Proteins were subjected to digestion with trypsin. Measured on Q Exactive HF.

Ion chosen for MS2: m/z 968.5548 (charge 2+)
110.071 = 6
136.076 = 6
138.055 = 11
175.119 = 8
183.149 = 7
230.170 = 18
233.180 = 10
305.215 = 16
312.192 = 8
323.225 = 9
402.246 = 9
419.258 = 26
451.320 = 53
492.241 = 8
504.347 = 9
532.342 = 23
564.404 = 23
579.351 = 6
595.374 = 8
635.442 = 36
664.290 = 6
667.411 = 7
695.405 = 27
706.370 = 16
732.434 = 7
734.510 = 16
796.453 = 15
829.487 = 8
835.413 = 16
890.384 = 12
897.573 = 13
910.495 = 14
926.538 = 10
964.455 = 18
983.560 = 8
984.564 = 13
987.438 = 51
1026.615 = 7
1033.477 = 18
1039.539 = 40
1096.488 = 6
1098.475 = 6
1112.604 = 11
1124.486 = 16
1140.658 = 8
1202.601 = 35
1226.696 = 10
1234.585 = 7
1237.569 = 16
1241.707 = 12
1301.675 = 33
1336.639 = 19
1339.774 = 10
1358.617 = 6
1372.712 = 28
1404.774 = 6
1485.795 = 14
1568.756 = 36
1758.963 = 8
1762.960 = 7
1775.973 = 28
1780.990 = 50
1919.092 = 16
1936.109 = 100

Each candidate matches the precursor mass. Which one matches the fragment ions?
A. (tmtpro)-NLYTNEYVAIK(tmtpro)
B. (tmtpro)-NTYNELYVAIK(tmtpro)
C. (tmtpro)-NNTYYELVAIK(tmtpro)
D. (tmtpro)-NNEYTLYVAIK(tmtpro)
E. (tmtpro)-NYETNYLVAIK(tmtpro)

The answer is A, (tmtpro)-NLYTNEYVAIK(tmtpro).

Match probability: 99%
Interpreted peaks:
- imm Y, 136.076
- tag ion, 305.215
- b1, 419.258
- y1, 451.320
- a2, 504.347
- b2, 532.342
- y2, 564.404
- y3, 635.442
- a3, 667.411
- b3, 695.405
- y4, 734.510
- b4, 796.453
- y5, 897.573
- b5, 910.495
- y6, 1026.615
- b6, 1039.539
- y7, 1140.658
- b7, 1202.601
- y8, 1241.707
- b8, 1301.675
- b9, 1372.712
- y9, 1404.774
- b10, 1485.795
- p, 1936.109